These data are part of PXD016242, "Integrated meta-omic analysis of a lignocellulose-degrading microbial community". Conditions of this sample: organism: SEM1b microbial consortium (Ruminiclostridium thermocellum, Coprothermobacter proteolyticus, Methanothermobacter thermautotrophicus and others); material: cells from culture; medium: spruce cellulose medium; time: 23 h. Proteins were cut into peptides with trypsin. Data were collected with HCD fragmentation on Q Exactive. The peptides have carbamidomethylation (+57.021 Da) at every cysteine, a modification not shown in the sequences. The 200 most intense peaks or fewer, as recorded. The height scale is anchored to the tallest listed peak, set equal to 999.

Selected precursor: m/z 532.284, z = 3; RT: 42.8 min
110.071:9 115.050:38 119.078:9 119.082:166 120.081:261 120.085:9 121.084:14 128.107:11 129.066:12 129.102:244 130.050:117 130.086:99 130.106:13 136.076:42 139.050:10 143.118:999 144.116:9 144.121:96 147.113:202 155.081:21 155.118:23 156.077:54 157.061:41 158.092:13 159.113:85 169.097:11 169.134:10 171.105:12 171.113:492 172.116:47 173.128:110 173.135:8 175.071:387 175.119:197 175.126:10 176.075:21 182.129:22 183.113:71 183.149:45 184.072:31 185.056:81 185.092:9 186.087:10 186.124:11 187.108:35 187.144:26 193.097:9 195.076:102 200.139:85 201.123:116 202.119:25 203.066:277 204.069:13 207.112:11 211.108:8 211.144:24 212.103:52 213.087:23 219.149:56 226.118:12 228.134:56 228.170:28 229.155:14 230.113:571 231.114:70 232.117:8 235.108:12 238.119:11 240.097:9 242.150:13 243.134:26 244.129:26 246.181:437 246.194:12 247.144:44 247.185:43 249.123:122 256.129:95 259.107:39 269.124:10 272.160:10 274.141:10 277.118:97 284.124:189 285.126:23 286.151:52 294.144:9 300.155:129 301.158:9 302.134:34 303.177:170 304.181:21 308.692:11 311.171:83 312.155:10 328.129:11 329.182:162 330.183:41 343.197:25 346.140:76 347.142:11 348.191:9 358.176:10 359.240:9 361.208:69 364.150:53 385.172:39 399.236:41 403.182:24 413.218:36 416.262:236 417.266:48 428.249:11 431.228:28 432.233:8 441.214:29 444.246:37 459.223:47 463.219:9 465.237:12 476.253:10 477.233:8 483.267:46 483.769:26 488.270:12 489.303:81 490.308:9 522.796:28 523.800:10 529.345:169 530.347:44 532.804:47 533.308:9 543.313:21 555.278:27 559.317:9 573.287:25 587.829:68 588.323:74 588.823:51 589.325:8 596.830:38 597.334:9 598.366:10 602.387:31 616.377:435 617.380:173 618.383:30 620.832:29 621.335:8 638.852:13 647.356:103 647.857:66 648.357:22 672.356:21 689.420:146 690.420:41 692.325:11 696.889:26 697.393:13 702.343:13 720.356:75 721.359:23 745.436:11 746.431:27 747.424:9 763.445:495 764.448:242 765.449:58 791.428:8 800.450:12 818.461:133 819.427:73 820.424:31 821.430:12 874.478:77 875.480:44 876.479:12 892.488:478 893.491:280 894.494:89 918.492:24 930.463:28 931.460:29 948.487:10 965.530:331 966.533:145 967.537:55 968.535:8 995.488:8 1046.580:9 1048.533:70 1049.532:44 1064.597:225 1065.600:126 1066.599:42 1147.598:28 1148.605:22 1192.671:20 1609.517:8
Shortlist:
1. DSVTQVFESIKDVK	firm, 99%
Mods: none
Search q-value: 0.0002
Protein match: Copper amine oxidase-like domain-containing protein (Cthe_1912, A3DGQ2)
Measured neutral mass: 1593.830 Da
Residues whose order the peaks leave open: D1-S2
Peak annotations:
m/z 120.081: immonium F
m/z 121.084: immonium F iso1
m/z 129.102: y1-H2O
m/z 130.086: y1-NH3
m/z 130.106: y1-H2O iso1
m/z 147.113: y1
m/z 175.071: a2
m/z 176.075: a2 iso1
m/z 185.056: b2-H2O
m/z 203.066: b2
m/z 204.069: b2 iso1
m/z 228.170: y2-H2O
m/z 229.155: y2-NH3
m/z 246.181: y2
m/z 247.185: y2 iso1
m/z 274.141: a3
m/z 284.124: b3-H2O
m/z 285.126: b3-H2O iso1
m/z 302.134: b3
m/z 311.171: internal-VTQ-H2O
m/z 329.182: internal-VTQ
m/z 330.183: internal-VTQ iso1
m/z 343.197: y3-H2O
m/z 346.140: internal-FES-H2O
m/z 347.142: internal-FES-H2O iso1
m/z 361.208: y3
m/z 364.150: internal-FES
m/z 385.172: b4-H2O
m/z 403.182: b4
m/z 428.249: internal-VTQV
m/z 444.246: internal-SIKD
m/z 463.219: internal-VFES
m/z 476.253: internal-TQVF
m/z 477.233: internal-FESI
m/z 483.267: y8 2+
m/z 483.769: y8 2+ iso1
m/z 489.303: y4
m/z 490.308: y4 iso1
m/z 587.829: y10-H2O 2+
m/z 588.323: y10-NH3 2+
m/z 588.823: y10-NH3 2+ iso1
m/z 589.325: y10-NH3 2+ iso2
m/z 596.830: y10 2+
m/z 597.334: y10 2+ iso1
m/z 602.387: y5
m/z 647.356: y11 2+
m/z 647.857: y11 2+ iso1
m/z 648.357: y11 2+ iso2
m/z 689.420: y6
m/z 690.420: y6 iso1
m/z 696.889: y12 2+
m/z 697.393: y12 2+ iso1
m/z 800.450: y7-H2O
m/z 818.461: y7
m/z 965.530: y8
m/z 966.533: y8 iso1
m/z 967.537: y8 iso2
m/z 968.535: y8 iso3
m/z 1046.580: y9-H2O
m/z 1064.597: y9
m/z 1065.600: y9 iso1
m/z 1066.599: y9 iso2